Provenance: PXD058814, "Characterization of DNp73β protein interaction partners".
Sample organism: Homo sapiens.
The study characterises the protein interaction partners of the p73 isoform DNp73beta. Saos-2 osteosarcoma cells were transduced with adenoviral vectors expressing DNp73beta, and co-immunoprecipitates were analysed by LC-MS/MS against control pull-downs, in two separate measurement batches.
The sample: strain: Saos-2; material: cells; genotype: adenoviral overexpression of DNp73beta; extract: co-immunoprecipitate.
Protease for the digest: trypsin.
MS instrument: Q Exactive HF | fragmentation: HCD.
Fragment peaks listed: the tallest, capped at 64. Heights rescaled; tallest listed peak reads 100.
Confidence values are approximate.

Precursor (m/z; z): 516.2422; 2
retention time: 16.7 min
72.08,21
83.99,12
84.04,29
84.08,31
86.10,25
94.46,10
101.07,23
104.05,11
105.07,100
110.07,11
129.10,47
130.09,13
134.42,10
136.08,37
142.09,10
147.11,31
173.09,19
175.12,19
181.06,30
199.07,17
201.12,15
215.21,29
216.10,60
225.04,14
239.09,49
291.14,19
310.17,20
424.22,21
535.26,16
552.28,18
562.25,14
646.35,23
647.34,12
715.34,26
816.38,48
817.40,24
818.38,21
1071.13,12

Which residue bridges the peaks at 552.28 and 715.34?
Gap of 163.06 observed, consistent with residue mass 163.06 for tyrosine (Y).

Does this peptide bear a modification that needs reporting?
None to report.

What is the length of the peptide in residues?
8 residues long.

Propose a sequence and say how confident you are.
1. SQTYQNYK: 99%

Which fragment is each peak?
[(84.04, "Q-NH3 immonium"), (84.08, "K-NH3 immonium"), (101.07, "Q immonium"), (129.10, "y1-H2O"), (130.09, "y1-NH3"), (136.08, "Y immonium"), (147.11, "y1"), (199.07, "b2-NH3"), (216.10, "b2"), (310.17, "y2"), (424.22, "y3"), (535.26, "y4-NH3"), (552.28, "y4"), (715.34, "y5"), (816.38, "y6")]